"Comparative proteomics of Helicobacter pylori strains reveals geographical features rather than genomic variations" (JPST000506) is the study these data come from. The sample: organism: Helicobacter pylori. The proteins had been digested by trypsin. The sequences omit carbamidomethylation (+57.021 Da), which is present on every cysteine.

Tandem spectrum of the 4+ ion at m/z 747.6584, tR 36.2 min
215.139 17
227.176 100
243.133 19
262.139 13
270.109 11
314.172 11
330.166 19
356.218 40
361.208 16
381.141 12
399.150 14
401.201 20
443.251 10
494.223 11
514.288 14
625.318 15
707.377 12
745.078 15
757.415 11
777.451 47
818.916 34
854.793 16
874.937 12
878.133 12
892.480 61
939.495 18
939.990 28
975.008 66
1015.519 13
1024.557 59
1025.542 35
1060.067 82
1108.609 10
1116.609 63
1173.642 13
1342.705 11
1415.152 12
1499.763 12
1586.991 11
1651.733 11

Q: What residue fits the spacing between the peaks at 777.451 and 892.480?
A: Peak-to-peak difference 115.029; matches asparagine (N) with deamidation, residue mass 115.027.

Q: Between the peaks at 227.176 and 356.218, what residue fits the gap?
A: Subtraction gives 129.042, which matches the residue mass of glutamate (E) (129.043).

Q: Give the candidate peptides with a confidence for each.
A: ILEASELLAVAIQHEIDHLN[+0.9840]GVLFVDK, probability 99%

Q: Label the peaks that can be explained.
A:
- internal LE-28, 215.139
- b2, 227.176
- internal LE, 243.133
- y2, 262.139
- internal LEA, 314.172
- internal SEL, 330.166
- b3, 356.218
- y3, 361.208
- internal LEAS, 401.201
- internal SELL, 443.251
- b5, 514.288
- b6-18, 625.318
- y7, 777.451
- y14^2+, 818.916
- y24^3+, 878.133
- y8, 892.480
- y16^2+, 939.495
- y16^2+ 13C, 939.990
- y17^2+, 975.008
- y18^2+, 1024.557
- y19^2+, 1060.067
- y20^2+, 1116.609
- y13, 1499.763

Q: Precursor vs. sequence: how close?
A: Since the calculated m/z is 747.6577, the error works out to +1.0 ppm.

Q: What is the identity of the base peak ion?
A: Ion b2 is the peak at m/z 227.176: the first 2 residues (IL), charge 1+.

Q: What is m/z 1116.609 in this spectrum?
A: m/z 1116.609 represents y20^2+, namely the last 20 residues (LAVAIQHEIDHLNGVLFVDK), charge 2+.

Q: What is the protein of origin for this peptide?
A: Peptide deformylase (def, Q9ZL51, Helicobacter pylori), residues 125 to 151.